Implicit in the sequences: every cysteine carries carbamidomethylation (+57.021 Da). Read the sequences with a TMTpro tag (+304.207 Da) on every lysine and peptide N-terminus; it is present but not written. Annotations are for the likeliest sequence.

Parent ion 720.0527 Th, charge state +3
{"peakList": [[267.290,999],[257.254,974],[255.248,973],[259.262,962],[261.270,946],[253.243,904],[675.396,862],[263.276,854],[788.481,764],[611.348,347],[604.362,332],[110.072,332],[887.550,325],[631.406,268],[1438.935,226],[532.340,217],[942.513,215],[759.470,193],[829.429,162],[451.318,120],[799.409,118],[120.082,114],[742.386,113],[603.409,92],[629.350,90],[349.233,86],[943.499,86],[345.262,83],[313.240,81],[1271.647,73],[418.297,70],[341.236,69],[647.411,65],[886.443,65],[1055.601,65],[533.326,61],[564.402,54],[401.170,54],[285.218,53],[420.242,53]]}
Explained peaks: 420.242: b1, 451.318: y1, 533.326: b2, 604.362: b3, 611.348: y2, 675.396: b4, 742.386: y3, 788.481: b5, 799.409: y4, 886.443: y5, 887.550: b6
Sequence: DIAALVVDNGSGMCK
Probability correct: 0.99
PTMs: only the fixed ones | Formula: C79[13C]14H158N20[15N]4O29S2 | Monoisotopic mass: 2157.1419 Da | Backbone bonds with an ion: 11 of 14 | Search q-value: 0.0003

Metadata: organism=Cricetulus griseus. Cleavage enzyme: trypsin. MS instrument: timsTOF Pro.